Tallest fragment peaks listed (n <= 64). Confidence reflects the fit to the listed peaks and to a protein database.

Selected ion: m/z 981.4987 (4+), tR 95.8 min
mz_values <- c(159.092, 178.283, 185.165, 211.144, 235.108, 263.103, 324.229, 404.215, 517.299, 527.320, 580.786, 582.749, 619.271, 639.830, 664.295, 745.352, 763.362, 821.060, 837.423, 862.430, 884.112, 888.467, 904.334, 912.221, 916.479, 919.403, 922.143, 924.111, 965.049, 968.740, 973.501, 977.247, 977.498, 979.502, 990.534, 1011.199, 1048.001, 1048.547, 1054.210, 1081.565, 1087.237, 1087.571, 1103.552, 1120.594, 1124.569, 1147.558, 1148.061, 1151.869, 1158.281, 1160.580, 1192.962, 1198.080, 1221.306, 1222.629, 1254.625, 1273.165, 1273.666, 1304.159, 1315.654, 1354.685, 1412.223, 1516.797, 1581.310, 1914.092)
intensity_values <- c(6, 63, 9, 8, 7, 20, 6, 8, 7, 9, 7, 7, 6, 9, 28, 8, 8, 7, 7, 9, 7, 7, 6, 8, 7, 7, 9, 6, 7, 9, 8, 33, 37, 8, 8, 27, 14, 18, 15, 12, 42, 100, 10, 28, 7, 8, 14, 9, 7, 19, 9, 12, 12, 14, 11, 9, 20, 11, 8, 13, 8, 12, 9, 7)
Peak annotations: 1087.571 is y30³⁺ isotope, 1087.237 is y30³⁺, 977.498 is precursor-NH3⁴⁺ isotope, 977.247 is precursor-NH3⁴⁺, 664.295 is b6, 1011.199 is y28³⁺, 1273.666 is y12, 263.103 is b2, 1160.580 is y11, 1054.210 is y29³⁺, 1148.061 is y21²⁺ isotope, 1222.629 is y23-CH4SO²⁺, 1354.685 is y25²⁺, 1198.080 is y22²⁺, 1304.159 is y24²⁺, 1254.625 is y23²⁺, 1103.552 is y10, 745.352 is b7-H2O, 404.215 is y4, 1147.558 is y21²⁺, 763.362 is b7, 517.299 is y5, 884.112 is b24³⁺, 1158.281 is y32³⁺, 888.467 is y8, 235.108 is a2, 324.229 is internal-PLL
Proposed peptide: FDSTNVVEPLLTVITSIGHDHM[+15.9949]NILGNTIEEIAGEK (good)
Modified residues: oxidation on M22
Elemental formula: C171H276N44O59S
Calculated mass: 3921.9670 Da
Error: -0.3 ppm
Matched intensity: 56%
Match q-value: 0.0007
From protein: Dihydrofolate synthase/folylpolyglutamate synthase (folC, Q05865)
Position in protein: 152-187
Protein's organism: Bacillus subtilis
Measured neutral mass: 3921.966 Da

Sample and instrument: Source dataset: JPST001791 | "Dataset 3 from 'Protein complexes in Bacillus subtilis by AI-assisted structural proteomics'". This sample is of Bacillus subtilis subsp. subtilis str. 168 origin. Cells crosslinked in suspension with DSSO, lysed; soluble proteome fractionated by protein SEC into pools; tryptic digestion; crosslinked peptides enriched by SCX and separated by peptide SEC; Orbitrap Fusion Lumos or Q Exactive HF LC-MS/MS. Sample conditions: strain: 168; material: cells, soluble proteome; treatment: in-cell crosslinking with DSSO; extract: crosslinked peptides enriched by cation exchange and size exclusion chromatography. Proteolytic enzyme: trypsin. Mass spectrometer: Orbitrap Fusion Lumos.